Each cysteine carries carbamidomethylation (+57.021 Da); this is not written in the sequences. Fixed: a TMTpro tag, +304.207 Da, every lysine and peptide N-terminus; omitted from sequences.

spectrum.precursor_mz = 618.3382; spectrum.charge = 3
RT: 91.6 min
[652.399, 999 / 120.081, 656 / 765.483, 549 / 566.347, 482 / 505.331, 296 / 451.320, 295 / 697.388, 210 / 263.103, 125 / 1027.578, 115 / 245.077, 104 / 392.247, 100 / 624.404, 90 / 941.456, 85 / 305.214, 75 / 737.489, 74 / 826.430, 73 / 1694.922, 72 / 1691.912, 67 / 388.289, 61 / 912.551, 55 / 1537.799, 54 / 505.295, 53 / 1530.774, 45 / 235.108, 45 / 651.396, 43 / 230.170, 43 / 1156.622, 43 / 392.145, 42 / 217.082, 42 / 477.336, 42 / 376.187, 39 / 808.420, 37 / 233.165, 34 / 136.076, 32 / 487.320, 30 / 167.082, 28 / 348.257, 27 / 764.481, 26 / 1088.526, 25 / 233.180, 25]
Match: SIFIFDEMDK [toss-up]; alternatively SLFLFDEMDK [toss-up]
Mass alone cannot separate the I and L versions.
Observed mass: 1851.993 Da
Peaks accounted for (best match): Imm-F at 120.081, internal DE-CO at 217.082, internal FD-CO at 235.108, internal DE at 245.077, internal FD at 263.103, intact tag at 305.214, internal IFD at 376.187, internal FDE at 392.145, b1 at 392.247, y1 at 451.320, a2 at 477.336, b2-H2O at 487.320, b2 at 505.331, y2 at 566.347, a3 at 624.404, b3 at 652.399, y3 at 697.388, a4 at 737.489, b4 at 765.483, y4-H2O at 808.420, y4 at 826.430, b5 at 912.551, y5 at 941.456, b6 at 1027.578, y6 at 1088.526, b7 at 1156.622

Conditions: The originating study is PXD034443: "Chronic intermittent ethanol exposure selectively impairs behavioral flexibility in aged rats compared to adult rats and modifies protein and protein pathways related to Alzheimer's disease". Sample species: Rattus norvegicus. The proteins were cleaved with trypsin. Spectrometer: Q Exactive HF.